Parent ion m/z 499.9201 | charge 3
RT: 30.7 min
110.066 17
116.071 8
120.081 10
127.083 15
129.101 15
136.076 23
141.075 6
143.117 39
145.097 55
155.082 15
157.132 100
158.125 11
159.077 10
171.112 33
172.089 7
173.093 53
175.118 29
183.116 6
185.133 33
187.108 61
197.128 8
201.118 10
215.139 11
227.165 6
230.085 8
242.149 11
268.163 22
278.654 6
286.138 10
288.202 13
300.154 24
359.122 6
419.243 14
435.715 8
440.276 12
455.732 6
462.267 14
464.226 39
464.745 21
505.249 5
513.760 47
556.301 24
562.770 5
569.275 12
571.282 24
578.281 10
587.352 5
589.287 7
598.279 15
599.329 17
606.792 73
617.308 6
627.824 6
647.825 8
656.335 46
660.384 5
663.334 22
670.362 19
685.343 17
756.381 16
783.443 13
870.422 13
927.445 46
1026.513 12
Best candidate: ATLGEVGNAEHMLR
Confidence: 99%
Mods: none
Explained intensity: 54%
Bond coverage: 12 of 13
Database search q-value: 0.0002
Neutral mass: 1496.738 Da
Peak identities: 606.79: y11++, 145.10: a2, 173.09: b2, 513.76: y9++, 927.45: y8, 464.23: y8++, 143.12: int(LG-CO), 171.11: int(LG), 175.12: y1, 300.15: int(LGE), 556.30: y4, 268.16: b3-H2O, 663.33: y12++, 685.34: y5, 756.38: y6, 598.28: y11-NH3++, 155.08: b2-H2O, 419.24: y3, 870.42: y7, 288.20: y2, 569.28: y10-H2O++, 1026.51: y9, 215.14: int(TL), 578.28: y10++, 286.14: int(GEV), 197.13: int(TL-H2O), 435.72: y7++, 278.65: y4++, 505.25: y9-NH3++
Another precursor seems to contribute: ALGLNDELAHSSIR [z=3] - 242.15: b3, 462.27: y4, 599.33: y5, 670.36: y6, 783.44: y7

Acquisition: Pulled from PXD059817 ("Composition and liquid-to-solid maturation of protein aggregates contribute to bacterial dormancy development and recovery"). Species: Escherichia coli. The sample: material: cells; extract: insoluble protein aggregates (detergent-washed pellet). Digestion protease: trypsin. Acquired on Q Exactive HF.